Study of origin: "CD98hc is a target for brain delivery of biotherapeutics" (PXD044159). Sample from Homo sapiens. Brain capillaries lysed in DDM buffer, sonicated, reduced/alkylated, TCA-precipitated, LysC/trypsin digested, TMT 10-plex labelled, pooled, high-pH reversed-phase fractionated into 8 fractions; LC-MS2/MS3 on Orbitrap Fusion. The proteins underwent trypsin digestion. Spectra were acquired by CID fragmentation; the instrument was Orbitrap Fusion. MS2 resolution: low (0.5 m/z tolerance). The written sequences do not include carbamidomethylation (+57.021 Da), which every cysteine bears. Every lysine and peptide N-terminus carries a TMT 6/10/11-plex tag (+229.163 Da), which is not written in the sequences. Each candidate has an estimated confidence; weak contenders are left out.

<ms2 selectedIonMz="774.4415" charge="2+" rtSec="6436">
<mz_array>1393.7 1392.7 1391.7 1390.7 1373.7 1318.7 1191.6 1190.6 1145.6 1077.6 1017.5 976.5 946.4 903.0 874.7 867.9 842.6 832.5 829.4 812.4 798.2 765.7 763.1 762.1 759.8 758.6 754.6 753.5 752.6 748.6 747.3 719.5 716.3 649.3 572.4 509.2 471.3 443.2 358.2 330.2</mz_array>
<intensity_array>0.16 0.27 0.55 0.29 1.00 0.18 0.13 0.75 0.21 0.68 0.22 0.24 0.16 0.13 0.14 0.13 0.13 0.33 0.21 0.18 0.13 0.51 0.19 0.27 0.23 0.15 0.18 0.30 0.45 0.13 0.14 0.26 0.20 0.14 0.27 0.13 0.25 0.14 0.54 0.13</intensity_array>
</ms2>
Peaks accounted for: 716.3 y6, 829.4 y7 +L, 976.5 y8 +F, 1077.6 y9 +T, 1190.6 y10 +I, 358.2 b1 +Q, 471.3 b2 +I, 572.4 b3 +T, 719.5 b4 +F, 832.5 b5 +L, 946.4 b6 +N, 1017.5 b7 +A, 1145.6 b8 +Q, 1373.7 b10 +ID, 812.4 y7-NH3, 330.2 a1, 443.2 a2, 765.7 parent-H2O^2, 1191.6 y10 isotope
Sequence: QITFLNAQIDR
Conf.: 99%
Modified residues: only the fixed ones | Molecular formula: C66[13C]4H115N18[15N]O20 | Monoisotopic mass: 1546.8670 Da | Error: +0.9 ppm | Intensity explained: 59% | Cleavages seen: 9 of 10 | Protein: Regulator of G-protein signaling 6 (RGS6, P49758) | Measured neutral mass: 1546.868 Da | Order not shown by the fragments: I9-D10